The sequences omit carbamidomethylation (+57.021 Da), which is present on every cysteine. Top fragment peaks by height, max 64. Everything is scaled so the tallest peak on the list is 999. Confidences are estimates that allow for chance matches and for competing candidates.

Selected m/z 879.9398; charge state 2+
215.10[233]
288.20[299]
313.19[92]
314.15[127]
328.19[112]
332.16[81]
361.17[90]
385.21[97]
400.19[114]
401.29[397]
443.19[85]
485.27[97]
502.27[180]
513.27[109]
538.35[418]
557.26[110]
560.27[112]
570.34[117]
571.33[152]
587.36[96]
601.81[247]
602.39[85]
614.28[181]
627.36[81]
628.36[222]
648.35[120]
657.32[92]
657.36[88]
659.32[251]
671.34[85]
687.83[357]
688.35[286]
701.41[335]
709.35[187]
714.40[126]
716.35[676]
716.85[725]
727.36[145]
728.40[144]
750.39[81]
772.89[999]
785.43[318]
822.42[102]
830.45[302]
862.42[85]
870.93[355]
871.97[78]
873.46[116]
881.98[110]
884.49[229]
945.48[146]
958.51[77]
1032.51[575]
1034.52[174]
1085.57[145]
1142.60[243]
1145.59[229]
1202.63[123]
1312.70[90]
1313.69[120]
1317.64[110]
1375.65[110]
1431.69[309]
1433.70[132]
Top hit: DVLGGN[Deamidated]GISDEYHIIR [high]
Calculated monoisotopic mass: 1757.8584 Da
Cleavages seen: 14 of 15
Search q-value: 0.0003
Stretches of unproven order: I15-R16
Fragment matches:
mz,ion
215.10,b2
288.20,y2
328.19,b3
385.21,b4
401.29,y3
538.35,y4
557.26,b6
601.81,y10(2+)
614.28,b7
659.32,y11(2+)
687.83,y12(2+)
701.41,y5
709.35,b8-18
716.35,y13(2+)
716.85,y13(2+) 13C
727.36,b8
772.89,y14(2+)
822.42,y15(2+)
830.45,y6
870.93,prec-18(2+)
945.48,y7
1032.51,y8
1145.59,y9
1317.64,y11
1431.69,y13

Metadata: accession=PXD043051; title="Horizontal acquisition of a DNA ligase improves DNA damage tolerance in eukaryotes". Organism of origin: Adineta vaga. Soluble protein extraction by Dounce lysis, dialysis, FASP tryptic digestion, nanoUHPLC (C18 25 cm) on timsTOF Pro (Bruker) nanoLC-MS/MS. The sample: material: whole animal soluble protein extract. Protease: trypsin. Acquired on timsTOF Pro.